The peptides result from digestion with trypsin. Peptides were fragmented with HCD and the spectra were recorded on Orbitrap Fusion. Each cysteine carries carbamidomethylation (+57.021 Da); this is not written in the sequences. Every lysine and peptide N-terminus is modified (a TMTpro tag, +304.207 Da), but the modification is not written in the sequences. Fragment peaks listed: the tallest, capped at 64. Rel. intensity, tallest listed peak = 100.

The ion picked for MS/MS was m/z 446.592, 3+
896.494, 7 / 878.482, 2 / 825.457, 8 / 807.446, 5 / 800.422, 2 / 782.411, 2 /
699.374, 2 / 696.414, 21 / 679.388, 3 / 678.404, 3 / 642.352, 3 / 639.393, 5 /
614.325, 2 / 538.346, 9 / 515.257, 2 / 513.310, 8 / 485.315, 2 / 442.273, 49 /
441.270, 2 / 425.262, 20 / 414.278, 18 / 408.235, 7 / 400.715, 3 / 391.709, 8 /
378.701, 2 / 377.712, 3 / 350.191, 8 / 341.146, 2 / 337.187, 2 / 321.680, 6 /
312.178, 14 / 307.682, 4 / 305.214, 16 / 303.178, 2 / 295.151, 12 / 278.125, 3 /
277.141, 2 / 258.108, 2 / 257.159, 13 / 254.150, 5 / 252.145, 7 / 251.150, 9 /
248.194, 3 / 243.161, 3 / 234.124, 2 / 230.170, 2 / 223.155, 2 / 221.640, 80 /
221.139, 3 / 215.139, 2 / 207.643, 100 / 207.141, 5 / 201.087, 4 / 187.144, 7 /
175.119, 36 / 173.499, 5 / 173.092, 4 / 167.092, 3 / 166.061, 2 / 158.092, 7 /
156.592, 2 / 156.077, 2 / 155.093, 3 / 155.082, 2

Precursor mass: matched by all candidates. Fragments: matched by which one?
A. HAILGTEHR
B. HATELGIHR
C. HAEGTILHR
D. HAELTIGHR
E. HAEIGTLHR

C.

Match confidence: confident, 99%
Identified fragments: {"y1+ +R": 175.119, "y2+ +H": 312.178, "y2++": 156.592, "y3+ +L": 425.262, "y4+ +I": 538.346, "y5+ +T": 639.393, "y6+ +G": 696.414, "y7+ +E": 825.457, "y8+ +A": 896.494, "b1+ +H": 442.273, "b1++": 221.640, "b2+ +A": 513.310, "b2++": 257.159, "b3+ +E": 642.352, "b3++": 321.680, "b4+ +G": 699.374, "b4++": 350.191, "b5+ +T": 800.422, "b5++": 400.715, "y1-NH3+": 158.092, "y2-NH3+": 295.151, "y3-NH3+": 408.235, "y6-H2O+": 678.404, "y6-NH3+": 679.388, "y7-H2O+": 807.446, "y8-H2O+": 878.482, "b5-H2O+": 782.411, "b5-H2O++": 391.709, "a1+": 414.278, "a2+": 485.315, "int(AE-CO)": 173.092, "int(TI-CO)": 187.144, "int(AE)": 201.087, "int(TI)": 215.139, "int(LH-CO)": 223.155, "int(LH)": 251.150, "int(AEG)": 258.108, "cleaved tag": 305.214}